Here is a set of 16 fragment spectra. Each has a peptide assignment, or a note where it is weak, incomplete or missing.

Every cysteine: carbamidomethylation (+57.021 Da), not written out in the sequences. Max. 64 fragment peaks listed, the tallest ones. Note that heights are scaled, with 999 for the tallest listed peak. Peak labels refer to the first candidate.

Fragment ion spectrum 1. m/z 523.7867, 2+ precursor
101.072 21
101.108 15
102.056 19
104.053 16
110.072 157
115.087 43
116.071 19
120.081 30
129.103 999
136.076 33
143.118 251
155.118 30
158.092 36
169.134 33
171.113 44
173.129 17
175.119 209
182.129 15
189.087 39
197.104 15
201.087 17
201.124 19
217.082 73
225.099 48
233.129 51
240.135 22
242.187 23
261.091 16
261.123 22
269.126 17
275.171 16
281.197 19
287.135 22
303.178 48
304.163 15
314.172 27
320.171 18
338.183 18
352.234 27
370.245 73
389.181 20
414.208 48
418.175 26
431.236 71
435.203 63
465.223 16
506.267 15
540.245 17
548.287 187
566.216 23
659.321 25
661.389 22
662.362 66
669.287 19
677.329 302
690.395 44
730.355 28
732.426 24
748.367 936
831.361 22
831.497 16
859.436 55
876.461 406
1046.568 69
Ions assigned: immonium K (101.108); immonium E (102.056); immonium M (104.053); a2 (143.118); y1-NH3 (158.092); b2 (171.113); y1 (175.119); int. AE (201.087); int. LK (242.187); int. ME (261.091); b3-H2O (281.197); y2-NH3 (287.135); y2 (304.163); int. AEL (314.172); b4-H2O (352.234); b4 (370.245); y3-NH3 (418.175); y3 (435.203); y4 (548.287); y5-H2O (659.321); y5 (677.329); y6-H2O (730.355); y6 (748.367); y7-NH3 (859.436); y7 (876.461); parent (1046.568)
Candidates:
* GLKAELMER (99%)
Monoisotopic mass: 1045.5590 Da | Bonds covered: 7 of 8 | Neutral mass: 1045.559 Da

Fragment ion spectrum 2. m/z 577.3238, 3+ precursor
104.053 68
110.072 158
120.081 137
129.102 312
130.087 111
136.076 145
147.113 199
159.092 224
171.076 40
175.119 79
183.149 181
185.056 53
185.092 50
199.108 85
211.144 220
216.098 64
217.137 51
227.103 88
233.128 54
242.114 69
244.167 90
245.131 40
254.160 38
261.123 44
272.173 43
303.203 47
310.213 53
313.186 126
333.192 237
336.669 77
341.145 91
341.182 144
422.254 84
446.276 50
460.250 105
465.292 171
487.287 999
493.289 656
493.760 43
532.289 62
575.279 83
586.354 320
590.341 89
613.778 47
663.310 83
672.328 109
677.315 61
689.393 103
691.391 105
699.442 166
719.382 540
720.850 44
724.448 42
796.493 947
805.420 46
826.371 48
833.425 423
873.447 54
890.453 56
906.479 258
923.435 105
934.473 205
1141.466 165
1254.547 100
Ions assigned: y1-H2O (129.102); y1-NH3 (130.087); y1 (147.113); int. PL-CO (183.149); int. PS (185.092); int. TP (199.108); int. PL (211.144); int. NT (216.098); int. PE (227.103); int. PSG (242.114); b2 (254.160); y3 (303.203); int. PLV (310.213); int. PEN (341.145); int. VPSG (341.182); b4 (422.254); a5 (465.292); y5 (487.287); b5 (493.289); y6 (586.354); b6 (590.341); a7 (691.391); y7 (699.442); b7 (719.382); y8 (796.493); b8 (833.425); a9 (906.479); b9 (934.473)
Candidates:
* RPPAAPENTPLVPSGVK (99%)
Monoisotopic mass: 1728.9523 Da | Bonds covered: 12 of 16 | Neutral mass: 1728.950 Da

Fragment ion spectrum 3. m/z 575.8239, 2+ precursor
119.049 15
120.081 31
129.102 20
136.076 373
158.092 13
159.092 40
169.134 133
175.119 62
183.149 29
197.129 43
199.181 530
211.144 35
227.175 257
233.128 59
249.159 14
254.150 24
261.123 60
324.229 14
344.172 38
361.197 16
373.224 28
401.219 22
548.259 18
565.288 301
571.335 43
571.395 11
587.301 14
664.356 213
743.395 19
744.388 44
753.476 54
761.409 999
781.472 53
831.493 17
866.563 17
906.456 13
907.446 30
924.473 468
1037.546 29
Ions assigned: immonium F (120.081); immonium Y (136.076); y1-NH3 (158.092); immonium W (159.092); int. PV-CO (169.134); y1 (175.119); int. PV (197.129); a2 (199.181); b2 (227.175); int. YP-CO (233.128); int. PVG (254.150); int. YP (261.123); y2-NH3 (344.172); y2 (361.197); int. PVGF (401.219); y4-NH3 (548.259); y4 (565.288); int. PVGFW (587.301); y5 (664.356); y6-NH3 (744.388); y6 (761.409); y7-NH3 (907.446); y7 (924.473)
Candidates:
* LIYPVGFWR (99%)
Monoisotopic mass: 1149.6335 Da | Bonds covered: 6 of 8 | Neutral mass: 1149.633 Da

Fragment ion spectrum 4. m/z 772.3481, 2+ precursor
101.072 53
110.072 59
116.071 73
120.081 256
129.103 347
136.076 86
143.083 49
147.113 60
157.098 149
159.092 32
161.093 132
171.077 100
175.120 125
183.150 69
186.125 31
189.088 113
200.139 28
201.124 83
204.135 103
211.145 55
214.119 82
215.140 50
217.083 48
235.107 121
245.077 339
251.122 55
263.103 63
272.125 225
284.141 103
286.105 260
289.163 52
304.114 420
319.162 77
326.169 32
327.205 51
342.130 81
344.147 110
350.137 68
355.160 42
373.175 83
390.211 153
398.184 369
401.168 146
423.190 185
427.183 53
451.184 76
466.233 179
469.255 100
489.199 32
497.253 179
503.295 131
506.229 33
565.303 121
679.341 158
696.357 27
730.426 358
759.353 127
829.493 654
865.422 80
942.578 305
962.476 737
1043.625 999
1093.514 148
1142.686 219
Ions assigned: immonium F (120.081); y1-H2O (129.103); y1 (147.113); immonium W (159.092); a2 (161.093); b2-H2O (171.077); y2-H2O (186.125); b2 (189.088); y2 (204.135); b3-H2O (286.105); b3 (304.114); y3 (319.162); int. SDF (350.137); int. PWN (398.184); a4 (423.190); b4 (451.184); y4 (466.233); int. PWNV (497.253); y5 (565.303); y6 (679.341); int. PWNVFD (759.353); y7 (865.422); y8 (962.476); y9 (1093.514)
Candidates:
* TSDFMPWNVFDGK (99%)
Monoisotopic mass: 1542.6813 Da | Bonds covered: 11 of 12 | Neutral mass: 1542.682 Da

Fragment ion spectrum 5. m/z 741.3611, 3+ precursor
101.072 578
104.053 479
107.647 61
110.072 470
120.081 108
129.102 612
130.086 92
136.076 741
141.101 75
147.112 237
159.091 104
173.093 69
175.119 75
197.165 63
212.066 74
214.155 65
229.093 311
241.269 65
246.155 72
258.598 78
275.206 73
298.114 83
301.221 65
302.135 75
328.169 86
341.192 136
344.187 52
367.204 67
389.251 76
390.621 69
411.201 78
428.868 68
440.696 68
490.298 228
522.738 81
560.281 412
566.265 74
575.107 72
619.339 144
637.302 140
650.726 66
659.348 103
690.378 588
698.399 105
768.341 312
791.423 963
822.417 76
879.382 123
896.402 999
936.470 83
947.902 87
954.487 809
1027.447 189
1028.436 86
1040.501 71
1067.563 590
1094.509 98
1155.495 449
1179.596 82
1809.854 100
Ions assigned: immonium Q (101.072); immonium M (104.053); immonium H (110.072); y1-H2O (129.102); y1-NH3 (130.086); immonium Y (136.076); y1 (147.112); int. TA (173.093); b2-NH3 (212.066); b2 (229.093); y2 (275.206); b3-H2O (298.114); int. TAE (302.135); y3 (389.251); b4-H2O (411.201); y4 (490.298); b5 (566.265); y5 (619.339); b6 (637.302); y6 (690.378); b7 (768.341); y7 (791.423); b8-NH3 (879.382); b8 (896.402); y8-H2O (936.470); y8 (954.487); b9 (1027.447); y9 (1067.563); b10 (1155.495)
Candidates:
* NNSIHAMQMQLYTAETNKK (99%)
Monoisotopic mass: 2221.0620 Da | Bonds covered: 15 of 18 | Neutral mass: 2221.061 Da

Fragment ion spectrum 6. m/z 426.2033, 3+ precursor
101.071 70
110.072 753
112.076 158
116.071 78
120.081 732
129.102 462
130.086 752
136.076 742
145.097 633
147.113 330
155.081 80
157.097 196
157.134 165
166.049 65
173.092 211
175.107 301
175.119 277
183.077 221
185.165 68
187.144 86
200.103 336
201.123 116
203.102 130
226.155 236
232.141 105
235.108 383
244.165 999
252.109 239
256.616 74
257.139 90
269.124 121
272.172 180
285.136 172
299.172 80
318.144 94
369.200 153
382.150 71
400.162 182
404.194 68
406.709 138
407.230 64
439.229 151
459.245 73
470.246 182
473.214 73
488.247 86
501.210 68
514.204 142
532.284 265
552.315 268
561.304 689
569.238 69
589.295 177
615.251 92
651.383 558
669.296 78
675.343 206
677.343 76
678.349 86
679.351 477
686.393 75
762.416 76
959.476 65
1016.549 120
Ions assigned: immonium H (110.072); immonium F (120.081); y1-H2O (129.102); y1-NH3 (130.086); immonium Y (136.076); y1 (147.113); int. PG (155.081); a2 (175.107); b2 (203.102); y2-H2O (226.155); y2 (244.165); int. HN (252.109); int. FH-CO (257.139); int. NPG (269.124); int. FH (285.136); int. PGY (318.144); int. DFH (400.162); y7^2 (406.709); y3 (407.230); int. TDFH (501.210); int. DFHN (514.204); y5 (561.304); y6 (675.343); y8 (959.476)
Candidates:
* TTDFHNPGYPK (99%)
Monoisotopic mass: 1275.5884 Da | Bonds covered: 8 of 10 | Neutral mass: 1275.588 Da

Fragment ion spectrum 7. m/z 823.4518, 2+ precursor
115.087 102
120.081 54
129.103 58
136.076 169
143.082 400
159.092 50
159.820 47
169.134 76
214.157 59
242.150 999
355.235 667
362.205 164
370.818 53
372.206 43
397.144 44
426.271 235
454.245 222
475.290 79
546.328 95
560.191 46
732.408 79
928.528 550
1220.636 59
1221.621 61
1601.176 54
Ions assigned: y1-H2O (129.103); a2 (214.157); b2 (242.150); b3 (355.235); y3 (362.205)
Candidates:
* LQIGLEMKNGISQSK (60%)
Neutral mass: 1644.889 Da

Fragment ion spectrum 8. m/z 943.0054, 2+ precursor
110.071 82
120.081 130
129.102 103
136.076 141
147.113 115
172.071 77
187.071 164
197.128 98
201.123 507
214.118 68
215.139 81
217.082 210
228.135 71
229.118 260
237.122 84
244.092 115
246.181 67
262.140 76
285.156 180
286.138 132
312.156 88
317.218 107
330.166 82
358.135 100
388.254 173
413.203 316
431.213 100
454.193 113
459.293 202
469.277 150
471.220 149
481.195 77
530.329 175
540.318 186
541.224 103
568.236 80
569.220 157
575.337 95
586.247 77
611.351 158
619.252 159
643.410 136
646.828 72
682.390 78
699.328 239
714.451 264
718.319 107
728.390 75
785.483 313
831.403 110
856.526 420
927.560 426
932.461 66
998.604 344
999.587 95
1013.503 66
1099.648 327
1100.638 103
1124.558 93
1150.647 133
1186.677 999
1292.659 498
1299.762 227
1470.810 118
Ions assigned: y1-H2O (129.102); y1 (147.113); int. GN (172.071); int. GE (187.071); a2 (201.123); int. AAA (214.118); int. NL (228.135); b2 (229.118); int. GEG (244.092); y2 (246.181); int. GNL (285.156); b3 (286.138); y3 (317.218); int. GEGN (358.135); y4 (388.254); b5-H2O (454.193); y5 (459.293); y6 (530.329); b6-H2O (568.236); b6-NH3 (569.220); b6 (586.247); y7 (643.410); b7 (699.328); y8 (714.451); y9 (785.483); y10 (856.526); y11 (927.560); y12 (998.604); y13 (1099.648); y14 (1186.677); y15 (1299.762); y17 (1470.810)
Candidates:
* DIGEGNLSTAAAAALAAAAVK (99%)
Monoisotopic mass: 1883.9953 Da | Bonds covered: 18 of 20 | Neutral mass: 1883.996 Da

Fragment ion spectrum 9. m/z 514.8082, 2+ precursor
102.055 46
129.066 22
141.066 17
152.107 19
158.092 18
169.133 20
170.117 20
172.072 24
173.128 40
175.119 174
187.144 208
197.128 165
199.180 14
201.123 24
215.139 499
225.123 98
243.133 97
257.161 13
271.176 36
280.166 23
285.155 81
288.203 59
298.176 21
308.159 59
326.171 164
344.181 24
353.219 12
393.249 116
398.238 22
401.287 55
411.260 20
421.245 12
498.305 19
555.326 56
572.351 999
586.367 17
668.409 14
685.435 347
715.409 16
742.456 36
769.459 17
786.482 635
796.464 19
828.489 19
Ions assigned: a1 (102.055); y1-NH3 (158.092); int. GN (172.072); y1 (175.119); a2 (215.139); b2-H2O (225.123); b2 (243.133); y2-NH3 (271.176); int. LGN (285.155); y2 (288.203); b3-H2O (326.171); b3 (344.181); int. LGNL (398.238); y3 (401.287); y4-NH3 (498.305); y5-NH3 (555.326); y5 (572.351); y6-NH3 (668.409); y6 (685.435); y7-NH3 (769.459); y7 (786.482)
Candidates:
* ELTLGNLLR (99%)
Monoisotopic mass: 1027.6026 Da | Bonds covered: 6 of 8 | Neutral mass: 1027.602 Da

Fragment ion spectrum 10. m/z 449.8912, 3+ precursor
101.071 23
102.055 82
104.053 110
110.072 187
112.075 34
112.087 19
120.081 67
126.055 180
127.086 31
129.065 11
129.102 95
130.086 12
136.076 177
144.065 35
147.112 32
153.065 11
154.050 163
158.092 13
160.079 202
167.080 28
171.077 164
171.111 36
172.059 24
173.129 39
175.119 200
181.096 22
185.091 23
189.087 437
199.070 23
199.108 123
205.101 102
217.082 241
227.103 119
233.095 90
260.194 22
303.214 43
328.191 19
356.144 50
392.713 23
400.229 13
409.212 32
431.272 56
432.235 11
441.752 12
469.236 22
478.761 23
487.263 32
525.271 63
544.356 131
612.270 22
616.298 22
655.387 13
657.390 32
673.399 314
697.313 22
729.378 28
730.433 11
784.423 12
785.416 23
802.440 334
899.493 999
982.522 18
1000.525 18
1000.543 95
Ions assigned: immonium Q (101.071); immonium E (102.055); immonium M (104.053); immonium R-NH3 (112.087); y1-NH3 (158.092); int. TP-CO (171.111); y1 (175.119); int. TP-H2O (181.096); a2 (189.087); b2-H2O (199.070); int. TP (199.108); int. MT-CO (205.101); b2 (217.082); int. PE (227.103); int. MT (233.095); y2 (303.214); int. PEE (356.144); y3 (431.272); y4 (544.356); y5-H2O (655.387); y5 (673.399); y6-NH3 (785.416); y6 (802.440); y7 (899.493); y8-H2O (982.522); y8 (1000.543)
Candidates:
* SEMTPEELQKR (99%)
Monoisotopic mass: 1346.6500 Da | Bonds covered: 9 of 10 | Neutral mass: 1346.652 Da

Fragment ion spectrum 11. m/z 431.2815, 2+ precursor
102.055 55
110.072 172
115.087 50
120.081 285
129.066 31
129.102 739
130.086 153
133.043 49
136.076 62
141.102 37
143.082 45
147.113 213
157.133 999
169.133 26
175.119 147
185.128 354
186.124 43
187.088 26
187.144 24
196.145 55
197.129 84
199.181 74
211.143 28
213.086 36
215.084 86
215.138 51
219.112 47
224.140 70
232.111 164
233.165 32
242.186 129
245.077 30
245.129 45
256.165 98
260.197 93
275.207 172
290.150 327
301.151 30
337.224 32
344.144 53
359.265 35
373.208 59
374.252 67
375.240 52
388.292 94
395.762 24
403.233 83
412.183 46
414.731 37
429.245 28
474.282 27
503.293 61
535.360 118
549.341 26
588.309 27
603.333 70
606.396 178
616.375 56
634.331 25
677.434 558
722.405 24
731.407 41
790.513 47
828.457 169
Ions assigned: int. AA-CO (115.087); immonium F (120.081); y1-H2O (129.102); y1-NH3 (130.086); int. AA (143.082); y1 (147.113); a2 (157.133); b2 (185.128); int. AF (219.112); int. LK (242.186); b3 (256.165); y2 (275.207); int. AAF (290.150); y3 (388.292); y7^2 (395.762); int. LAAF (403.233); y4 (535.360); y5 (606.396); y6 (677.434); y7 (790.513)
Candidates:
* ALAAFLKK (99%)
Monoisotopic mass: 860.5484 Da | Bonds covered: 7 of 7 | Neutral mass: 860.548 Da

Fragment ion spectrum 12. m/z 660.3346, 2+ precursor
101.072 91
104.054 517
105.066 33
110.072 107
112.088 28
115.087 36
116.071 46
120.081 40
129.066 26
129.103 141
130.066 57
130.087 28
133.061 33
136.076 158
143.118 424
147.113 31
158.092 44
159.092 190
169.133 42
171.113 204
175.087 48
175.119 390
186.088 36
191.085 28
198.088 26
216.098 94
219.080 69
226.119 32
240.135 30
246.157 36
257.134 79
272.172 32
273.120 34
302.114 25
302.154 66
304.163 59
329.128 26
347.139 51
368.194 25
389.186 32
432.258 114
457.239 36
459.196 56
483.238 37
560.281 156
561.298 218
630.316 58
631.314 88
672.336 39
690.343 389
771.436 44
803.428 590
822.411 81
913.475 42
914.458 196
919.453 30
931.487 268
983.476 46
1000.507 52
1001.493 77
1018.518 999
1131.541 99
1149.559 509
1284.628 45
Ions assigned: immonium Q (101.072); immonium M (104.054); immonium R-NH3 (112.088); a2 (143.118); y1-NH3 (158.092); b2 (171.113); y1 (175.119); int. MS-CO (191.085); int. SQ-H2O (198.088); int. SQ (216.098); int. MS (219.080); b3 (302.154); y2 (304.163); int. MSQ-H2O (329.128); int. MSQ (347.139); b4 (389.186); y3 (432.258); y7-H2O^2 (457.239); y4 (561.298); y5-H2O (672.336); y5 (690.343); y6 (803.428); y7-H2O (913.475); y7-NH3 (914.458); y7 (931.487); y8-H2O (1000.507); y8-NH3 (1001.493); y8 (1018.518); y9-H2O (1131.541); y9 (1149.559)
Candidates:
* GLMSQLEEKER (99%)
Monoisotopic mass: 1318.6551 Da | Bonds covered: 9 of 10 | Neutral mass: 1318.655 Da

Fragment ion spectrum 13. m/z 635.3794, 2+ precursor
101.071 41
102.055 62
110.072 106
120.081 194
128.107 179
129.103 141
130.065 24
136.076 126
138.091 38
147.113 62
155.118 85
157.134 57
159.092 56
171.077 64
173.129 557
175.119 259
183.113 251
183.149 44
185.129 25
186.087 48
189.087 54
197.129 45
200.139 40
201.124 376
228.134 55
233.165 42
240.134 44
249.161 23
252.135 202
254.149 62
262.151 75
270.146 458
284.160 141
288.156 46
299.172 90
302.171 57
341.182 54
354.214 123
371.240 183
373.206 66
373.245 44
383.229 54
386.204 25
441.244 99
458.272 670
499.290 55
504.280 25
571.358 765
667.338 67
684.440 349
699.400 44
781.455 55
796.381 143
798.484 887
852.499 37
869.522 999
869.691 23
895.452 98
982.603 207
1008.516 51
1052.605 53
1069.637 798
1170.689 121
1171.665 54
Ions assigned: int. LA-CO (157.134); int. TS-H2O (171.077); a2 (173.129); y1 (175.119); b2-H2O (183.113); int. LA (185.129); int. AN (186.087); int. TS (189.087); int. PV (197.129); int. NL-CO (200.139); b2 (201.124); int. NL (228.134); b3-H2O (270.146); int. SPV (284.160); b3 (288.156); int. LAN (299.172); int. TSL (302.171); y3-NH3 (354.214); y3 (371.240); int. TSLA (373.206); b4-H2O (383.229); int. SLAN (386.204); y4-NH3 (441.244); y4 (458.272); y5 (571.358); y6 (684.440); b7 (699.400); y7-NH3 (781.455); y7 (798.484); y8-NH3 (852.499); y8 (869.522); y9 (982.603); y10-NH3 (1052.605); y10 (1069.637); y11 (1170.689)
Candidates:
* VTSLANLISPVR (99%)
Monoisotopic mass: 1268.7452 Da | Bonds covered: 10 of 11 | Neutral mass: 1268.744 Da

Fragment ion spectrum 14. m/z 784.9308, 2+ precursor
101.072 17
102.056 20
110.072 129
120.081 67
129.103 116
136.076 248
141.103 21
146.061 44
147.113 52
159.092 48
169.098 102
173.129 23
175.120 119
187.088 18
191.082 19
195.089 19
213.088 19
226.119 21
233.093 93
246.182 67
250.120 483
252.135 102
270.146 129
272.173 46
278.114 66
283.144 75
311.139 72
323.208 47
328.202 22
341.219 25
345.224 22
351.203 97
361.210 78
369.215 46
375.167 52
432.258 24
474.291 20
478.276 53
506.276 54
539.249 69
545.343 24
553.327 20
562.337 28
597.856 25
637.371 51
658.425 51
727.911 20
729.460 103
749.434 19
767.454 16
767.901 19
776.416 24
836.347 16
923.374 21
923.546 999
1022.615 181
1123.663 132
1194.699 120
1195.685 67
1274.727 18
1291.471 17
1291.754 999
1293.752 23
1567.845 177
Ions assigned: immonium H (110.072); immonium Y (136.076); int. PA-CO (141.103); int. PA (169.098); y1 (175.120); int. HG (195.089); a2 (250.120); int. PAT-H2O (252.135); int. PAT (270.146); b2 (278.114); y3-NH3 (328.202); y3 (345.224); int. PATV (369.215); b3 (375.167); y4 (432.258); int. PATVH (506.276); y5 (545.343); y11-H2O^2 (553.327); y11^2 (562.337); y12^2 (597.856); y13-H2O^2 (637.371); y6 (658.425); y14^2 (727.911); y7 (729.460); parent-NH3^2 (776.416); y9 (923.546); y10 (1022.615); y11 (1123.663); y12 (1194.699); y13-NH3 (1274.727); y13 (1291.754)
Candidates:
* NYPATVHGALLSGLR (99%)
Monoisotopic mass: 1567.8471 Da | Bonds covered: 12 of 14 | Neutral mass: 1567.847 Da

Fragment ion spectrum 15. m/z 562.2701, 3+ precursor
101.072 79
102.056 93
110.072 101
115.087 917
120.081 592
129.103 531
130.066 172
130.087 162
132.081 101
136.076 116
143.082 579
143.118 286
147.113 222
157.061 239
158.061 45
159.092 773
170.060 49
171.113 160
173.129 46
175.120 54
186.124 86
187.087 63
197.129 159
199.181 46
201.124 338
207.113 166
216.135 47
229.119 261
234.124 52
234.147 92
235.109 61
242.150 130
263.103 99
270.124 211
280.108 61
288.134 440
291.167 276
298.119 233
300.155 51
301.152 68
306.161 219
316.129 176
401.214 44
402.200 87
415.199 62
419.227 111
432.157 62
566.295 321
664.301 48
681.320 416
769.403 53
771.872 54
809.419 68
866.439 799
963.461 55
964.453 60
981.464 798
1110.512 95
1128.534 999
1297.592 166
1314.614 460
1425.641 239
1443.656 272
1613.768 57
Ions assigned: immonium Q (101.072); immonium E (102.056); a2 (115.087); immonium F (120.081); y1-H2O (129.103); y1-NH3 (130.087); b2 (143.082); int. AV-CO (143.118); y1 (147.113); immonium W (159.092); int. AV (171.113); int. GK (186.124); int. VE-CO (201.124); y2-H2O (216.135); int. VE (229.119); y2 (234.147); int. FD-CO (235.109); b3 (242.150); int. FD (263.103); int. EW-CO (288.134); y3 (291.167); int. EW-H2O (298.119); int. AVE (300.155); int. DGK (301.152); int. EW (316.129); y4-H2O (401.214); y4-NH3 (402.200); int. VEW (415.199); y4 (419.227); y5 (566.295); y6-NH3 (664.301); y6 (681.320); y13^2 (771.872); y7 (809.419); y8 (866.439); y9-H2O (963.461); y9 (981.464); y10 (1128.534); y11-NH3 (1297.592); y11 (1314.614); y12-H2O (1425.641); y12 (1443.656); y14 (1613.768)
Candidates:
* AAVEWFDGKDFQGSK (99%)
Monoisotopic mass: 1683.7893 Da | Bonds covered: 14 of 14 | Neutral mass: 1683.788 Da

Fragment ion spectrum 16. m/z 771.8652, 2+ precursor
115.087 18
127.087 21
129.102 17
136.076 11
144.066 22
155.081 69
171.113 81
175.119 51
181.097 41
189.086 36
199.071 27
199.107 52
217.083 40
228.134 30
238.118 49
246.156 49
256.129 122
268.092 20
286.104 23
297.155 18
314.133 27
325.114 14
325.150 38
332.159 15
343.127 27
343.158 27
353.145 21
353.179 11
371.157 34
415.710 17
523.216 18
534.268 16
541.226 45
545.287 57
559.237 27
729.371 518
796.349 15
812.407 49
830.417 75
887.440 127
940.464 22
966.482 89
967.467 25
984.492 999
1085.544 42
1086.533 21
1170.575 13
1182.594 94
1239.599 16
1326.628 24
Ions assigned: int. GP-CO (127.087); int. GP (155.081); int. PT-CO (171.113); y1 (175.119); int. PT-H2O (181.097); a2 (189.086); b2-H2O (199.071); int. PT (199.107); b2 (217.083); int. GPT-H2O (238.118); y2 (246.156); int. GPT (256.129); b3-H2O (286.104); b4-H2O (343.127); int. GPTP (353.179); y8^2 (415.710); y11-H2O^2 (534.268); b6-H2O (541.226); y5 (545.287); b6 (559.237); y7 (729.371); b9-H2O (796.349); y8-H2O (812.407); y8 (830.417); y9 (887.440); y10-H2O (966.482); y10-NH3 (967.467); y10 (984.492); y11 (1085.544); y12 (1182.594); y13 (1239.599)
Candidates:
* DTSGPTPGTPSPAMAR (99%)
Monoisotopic mass: 1541.7144 Da | Bonds covered: 11 of 15 | Neutral mass: 1541.716 Da

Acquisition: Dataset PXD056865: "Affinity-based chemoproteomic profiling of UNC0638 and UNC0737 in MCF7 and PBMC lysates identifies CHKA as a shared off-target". The sample was sourced from Homo sapiens. Proteins were digested with trypsin. Spectra from Q Exactive. Processing: isotope clusters collapsed and converted to charge 1; other peaks left as measured.